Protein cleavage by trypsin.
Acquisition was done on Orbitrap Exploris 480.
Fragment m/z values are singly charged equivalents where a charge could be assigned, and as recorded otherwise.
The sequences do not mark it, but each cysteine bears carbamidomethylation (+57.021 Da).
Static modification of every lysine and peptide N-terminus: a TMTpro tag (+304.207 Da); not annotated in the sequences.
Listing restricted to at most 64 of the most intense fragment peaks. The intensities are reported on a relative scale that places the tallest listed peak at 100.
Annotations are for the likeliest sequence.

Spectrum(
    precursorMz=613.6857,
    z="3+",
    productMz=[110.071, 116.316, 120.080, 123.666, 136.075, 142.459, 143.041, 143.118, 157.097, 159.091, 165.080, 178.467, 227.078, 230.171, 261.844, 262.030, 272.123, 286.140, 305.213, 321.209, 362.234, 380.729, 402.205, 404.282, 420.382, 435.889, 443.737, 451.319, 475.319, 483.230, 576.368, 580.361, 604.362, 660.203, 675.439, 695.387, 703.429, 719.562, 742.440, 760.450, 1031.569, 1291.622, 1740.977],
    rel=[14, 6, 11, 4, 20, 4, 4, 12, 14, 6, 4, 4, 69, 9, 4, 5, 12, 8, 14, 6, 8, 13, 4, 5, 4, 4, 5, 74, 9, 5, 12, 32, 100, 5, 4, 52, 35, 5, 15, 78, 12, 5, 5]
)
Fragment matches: y1 +K 451.319 | y2 +E 580.361 | y3 +D 695.387 | b1 +G 362.234 | b2 +L 475.319 | b3 +E 604.362 | b4 +V 703.429 | b5 +G 760.450 | b8 +VDG 1031.569 | b5-18 742.440 | a3 576.368 | a4 675.439 | VG internal 157.097 | GVD internal 272.123 | EVG internal 286.140 | tag ion 305.213
Likeliest peptide: GLEVGVDGLDEK
ID confidence: secure, 99%
Mods: only the fixed ones
Backbone bonds with an ion: 9 of 11
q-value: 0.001